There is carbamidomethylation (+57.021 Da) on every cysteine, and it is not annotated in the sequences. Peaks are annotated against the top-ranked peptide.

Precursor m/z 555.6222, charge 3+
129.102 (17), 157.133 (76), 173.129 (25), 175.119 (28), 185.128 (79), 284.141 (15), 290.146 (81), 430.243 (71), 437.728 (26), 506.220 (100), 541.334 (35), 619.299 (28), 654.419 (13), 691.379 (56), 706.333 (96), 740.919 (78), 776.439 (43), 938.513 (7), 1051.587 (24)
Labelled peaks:
- y1, 175.119
- y2, 290.146
- y4, 506.220
- y5, 619.299
- y6, 706.333
- b5, 541.334
- b6, 654.419
- int AI-28, 157.133
- int AI, 185.128
Peptide call: KIDAILSSMSITDDR, 0.99
Elemental formula: C69H121N19O26S
Share of listed intensity explained: 60%
Cleavages seen: 7 of 14
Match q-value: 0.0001
From protein: Lysine / arginine / ornithine ABC transporter-periplasmic binding protein (argT, Q88EH7)
Position in protein: 83-97
Protein's organism: Pseudomonas putida

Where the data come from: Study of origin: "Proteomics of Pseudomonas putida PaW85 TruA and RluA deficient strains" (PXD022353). The sample derives from Pseudomonas putida KT2440. The study asks how loss of the tRNA pseudouridine synthases TruA or RluA changes the proteome of Pseudomonas putida, in relation to an elevated mutation frequency. Wild-type, truA deletion and rluA deletion strains were grown in three independent cultures each to mid-log phase and compared by label-free whole-cell proteomics. Sample details: strain: PaW85 (KT2440 isogenic); material: whole cells; genotype: truA deletion; medium: M9 glucose + casamino acids; time: mid-log phase. The digest was prepared with trypsin. These spectra were measured on LTQ Orbitrap XL.